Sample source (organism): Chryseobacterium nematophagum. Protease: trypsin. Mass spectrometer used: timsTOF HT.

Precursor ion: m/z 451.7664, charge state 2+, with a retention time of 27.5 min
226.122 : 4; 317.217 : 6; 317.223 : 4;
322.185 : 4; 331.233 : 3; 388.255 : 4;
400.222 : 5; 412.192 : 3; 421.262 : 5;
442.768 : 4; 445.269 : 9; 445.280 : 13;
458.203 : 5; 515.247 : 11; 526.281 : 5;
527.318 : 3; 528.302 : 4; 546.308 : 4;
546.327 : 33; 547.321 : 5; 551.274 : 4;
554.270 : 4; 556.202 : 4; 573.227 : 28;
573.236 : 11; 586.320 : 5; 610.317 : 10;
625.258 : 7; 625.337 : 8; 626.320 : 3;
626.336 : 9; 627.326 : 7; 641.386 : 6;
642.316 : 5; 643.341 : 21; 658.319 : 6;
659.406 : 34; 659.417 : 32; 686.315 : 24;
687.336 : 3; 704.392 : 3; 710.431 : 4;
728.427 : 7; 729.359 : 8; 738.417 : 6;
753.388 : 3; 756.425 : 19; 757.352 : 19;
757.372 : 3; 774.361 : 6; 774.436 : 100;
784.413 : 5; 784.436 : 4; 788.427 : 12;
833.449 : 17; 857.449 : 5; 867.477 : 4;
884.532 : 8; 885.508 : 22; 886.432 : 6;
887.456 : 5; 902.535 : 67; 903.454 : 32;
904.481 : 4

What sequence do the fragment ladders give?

The neutral mass is 901.518 Da for the 2+ precursor at m/z 451.7664.

y ions in order from the C-terminus, measured from water plus a proton (19.018):
y 317.217: +298.199 = an unresolved gap
y 388.255: +71.038 = A
y 445.280: +57.025 = G
y 546.327: +101.047 = T
y 659.406: +113.079 = L/I
y 774.436: +115.030 = D
Mass difference, last y ion to MH+: 128.09 = K

b series, N-terminal residue first, counted from a proton (1.007):
b 586.320: +585.313 = an unresolved gap
b 643.341: +57.021 = G
b 756.425: +113.084 = L/I
Remainder from the last b ion to MH+ minus water: 128.09 = K

The match is KDLTGAGLK (calculated mass 901.523 Da). These steps cannot tell L from I.

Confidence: 0.99
Fragment assignments:
y3+	317.217
y4+	388.255
y5+	445.280
y6+	546.327
y7+	659.406
y8+	774.436
b6+	586.320
b7+	643.341
b8+	756.425
b2-H2O+	226.122
b7-H2O+	625.337
b7-NH3+	626.320
b8-H2O+	738.417
a8+	728.427
prec-H2O++	442.768
prec+	902.535